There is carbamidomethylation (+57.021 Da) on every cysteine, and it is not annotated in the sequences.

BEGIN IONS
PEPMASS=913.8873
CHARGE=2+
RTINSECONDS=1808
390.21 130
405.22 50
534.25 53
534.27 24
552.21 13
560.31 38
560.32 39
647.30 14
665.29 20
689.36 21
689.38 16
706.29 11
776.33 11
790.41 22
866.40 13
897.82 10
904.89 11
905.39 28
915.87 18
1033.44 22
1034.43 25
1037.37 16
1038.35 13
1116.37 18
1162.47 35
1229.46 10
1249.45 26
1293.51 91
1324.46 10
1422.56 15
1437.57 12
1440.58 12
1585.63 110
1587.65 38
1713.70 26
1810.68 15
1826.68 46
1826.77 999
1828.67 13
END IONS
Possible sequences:
1. IQYEMEY[Phospho]TEGISQR (0.99)
Modified residues: phosphorylation on Y7
Formula: C75H116N19O30PS
Monoisotopic mass: 1825.7594 Da
Mass error: +0.4 ppm
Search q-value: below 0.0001
Protein: Mitochondrial fission factor (MFF, Q9GZY8)
Species: Homo sapiens
Measured neutral mass: 1825.760 Da
Order not shown by the fragments: S12-R14
Peak assignments: 390.21 y3 | 405.22 b3 | 534.25 b4 | 552.21 QYEM internal | 560.31 y5 | 665.29 b5 | 689.36 y6 | 776.33 b6-H2O | 790.41 y7 | 904.89 precursor-H2O 2+ | 905.39 precursor-NH3 2+ | 1033.44 y8 | 1037.37 b7 | 1162.47 y9 | 1249.45 b9-H2O | 1293.51 y10 | 1324.46 b10 | 1422.56 y11 | 1437.57 b11 | 1585.63 y12 | 1713.70 y13 | 1826.77 precursor

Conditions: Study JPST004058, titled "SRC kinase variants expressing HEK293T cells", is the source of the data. The biological source of the sample is Homo sapiens. Experimental condition: strain: HEK293T; material: cell lysate; extract: TiO2 phosphopeptide enrichment. Digestion protease: trypsin.